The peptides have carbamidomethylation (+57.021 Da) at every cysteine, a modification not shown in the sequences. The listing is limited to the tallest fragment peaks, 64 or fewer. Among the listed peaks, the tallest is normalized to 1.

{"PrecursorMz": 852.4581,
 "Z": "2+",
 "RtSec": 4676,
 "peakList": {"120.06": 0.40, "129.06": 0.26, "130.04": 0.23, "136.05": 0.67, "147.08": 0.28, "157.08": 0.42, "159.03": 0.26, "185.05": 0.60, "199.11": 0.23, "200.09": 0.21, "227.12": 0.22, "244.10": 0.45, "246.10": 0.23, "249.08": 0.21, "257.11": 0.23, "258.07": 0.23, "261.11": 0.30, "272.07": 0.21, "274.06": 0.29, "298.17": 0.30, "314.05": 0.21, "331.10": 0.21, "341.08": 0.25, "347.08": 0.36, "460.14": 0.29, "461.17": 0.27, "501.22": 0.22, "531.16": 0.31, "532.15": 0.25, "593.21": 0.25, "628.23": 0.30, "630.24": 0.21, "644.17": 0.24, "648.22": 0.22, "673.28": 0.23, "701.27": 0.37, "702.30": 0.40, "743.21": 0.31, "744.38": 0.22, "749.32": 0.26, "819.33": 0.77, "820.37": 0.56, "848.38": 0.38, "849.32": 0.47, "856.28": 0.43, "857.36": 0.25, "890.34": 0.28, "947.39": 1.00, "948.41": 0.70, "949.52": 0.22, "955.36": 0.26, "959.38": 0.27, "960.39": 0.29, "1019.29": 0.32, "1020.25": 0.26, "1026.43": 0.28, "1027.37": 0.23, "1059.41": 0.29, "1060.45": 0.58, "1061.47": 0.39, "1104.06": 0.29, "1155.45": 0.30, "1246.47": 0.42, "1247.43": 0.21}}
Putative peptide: AILCGELGAPESFIVK
Probability correct: 99%
PTMs: only the fixed ones; Monoisotopic mass: 1702.8964 Da; Error: +3.1 ppm; Explained intensity: 37%; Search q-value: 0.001; Source protein: phosphoglucomutase (alpha-D-glucose-1,6-bisphosphate-dependent) (A0A913X435); Protein's organism: Exaiptasia diaphana; Neutral mass: 1702.902 Da
Fragment ions: 147.08 [y1 +K], 246.10 [y2 +V], 593.21 [y5 +SFI], 819.33 [y7 +PE], 890.34 [y8 +A], 947.39 [y9 +G], 1060.45 [y10 +L], 531.16 [y10²⁺], 1246.47 [y12 +GE], 185.05 [b2 +AI], 298.17 [b3 +L], 644.17 [b6 +CGE], 129.06 [y1-H2O], 341.08 [y3-H2O], 157.08 [a2], 120.06 [Imm-F], 948.41 [y9 isotope], 1061.47 [y10 isotope], 1247.43 [y12 isotope]

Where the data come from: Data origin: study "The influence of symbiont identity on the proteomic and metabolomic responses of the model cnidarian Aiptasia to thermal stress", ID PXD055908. Sample species: Exaiptasia diaphana. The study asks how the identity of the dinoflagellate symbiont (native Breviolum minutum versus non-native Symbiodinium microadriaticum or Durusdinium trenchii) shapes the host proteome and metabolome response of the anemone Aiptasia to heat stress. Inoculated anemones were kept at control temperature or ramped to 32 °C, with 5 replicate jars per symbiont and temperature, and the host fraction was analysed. Sample conditions: material: host tissue fraction (symbionts removed). Protease used: trypsin. Instrument = Orbitrap Fusion Lumos; fragmentation = HCD. Fragment tolerance: 0.5 m/z.